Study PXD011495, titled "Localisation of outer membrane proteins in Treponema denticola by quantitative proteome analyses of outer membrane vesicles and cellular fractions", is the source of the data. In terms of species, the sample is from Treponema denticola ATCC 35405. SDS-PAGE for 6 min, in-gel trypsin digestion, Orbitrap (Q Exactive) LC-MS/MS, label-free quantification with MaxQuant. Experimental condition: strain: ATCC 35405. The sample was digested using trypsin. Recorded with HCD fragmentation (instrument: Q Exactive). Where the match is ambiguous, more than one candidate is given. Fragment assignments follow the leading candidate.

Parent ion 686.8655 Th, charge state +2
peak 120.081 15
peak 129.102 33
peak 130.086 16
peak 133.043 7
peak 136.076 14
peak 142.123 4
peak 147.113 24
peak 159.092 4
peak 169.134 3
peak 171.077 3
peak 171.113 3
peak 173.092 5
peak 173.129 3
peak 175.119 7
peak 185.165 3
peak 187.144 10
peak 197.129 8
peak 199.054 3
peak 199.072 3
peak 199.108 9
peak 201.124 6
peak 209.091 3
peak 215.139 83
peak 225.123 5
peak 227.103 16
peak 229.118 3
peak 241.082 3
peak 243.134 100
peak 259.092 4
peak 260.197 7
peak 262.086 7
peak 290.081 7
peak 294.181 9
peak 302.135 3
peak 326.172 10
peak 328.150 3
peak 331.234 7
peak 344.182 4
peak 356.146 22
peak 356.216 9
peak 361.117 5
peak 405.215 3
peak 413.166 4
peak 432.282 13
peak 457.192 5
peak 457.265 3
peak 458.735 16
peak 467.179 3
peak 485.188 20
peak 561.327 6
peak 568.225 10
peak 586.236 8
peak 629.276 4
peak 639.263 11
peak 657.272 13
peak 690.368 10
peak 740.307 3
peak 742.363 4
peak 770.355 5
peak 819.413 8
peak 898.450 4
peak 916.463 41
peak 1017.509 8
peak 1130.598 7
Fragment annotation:
y(1) +K	147.113
y(2) +L	260.197
y(3) +A	331.234
y(4) +T	432.282
y(5) +E	561.327
y(6) +E	690.368
y(7) +E	819.413
y(8) +P	916.463
y(8)²⁺	458.735
y(9) +T	1017.509
y(10) +L	1130.598
b(2) +IE	243.134
b(3) +L	356.216
b(4) +T	457.265
y(1)-H2O	129.102
y(1)-NH3	130.086
y(8)-H2O	898.450
b(2)-H2O	225.123
a(2)	215.139
TP-CO internal	171.113
TA internal	173.092
TP internal	199.108
PE-H2O internal	209.091
PE internal	227.103
EE-H2O internal	241.082
EE internal	259.092
ETA internal	302.135
ELT-H2O internal	326.172
TPE internal	328.150
ELT internal	344.182
PEE internal	356.146
TPEE internal	457.192
PEEE internal	485.188
PEEET internal	586.236
PEEETA internal	657.272
Top candidate: IELTPEEETALK
Match probability: 0.99
Modifications: none | Formula: C60H101N13O23 | Explained intensity: 75% | Backbone bonds with an ion: 10 of 11 | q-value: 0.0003 | From protein: Uncharacterized protein (TDE_0160, Q73RD0) | Protein positions: 7-18 | Organism: Treponema denticola | Stretches of unproven order: I1-E2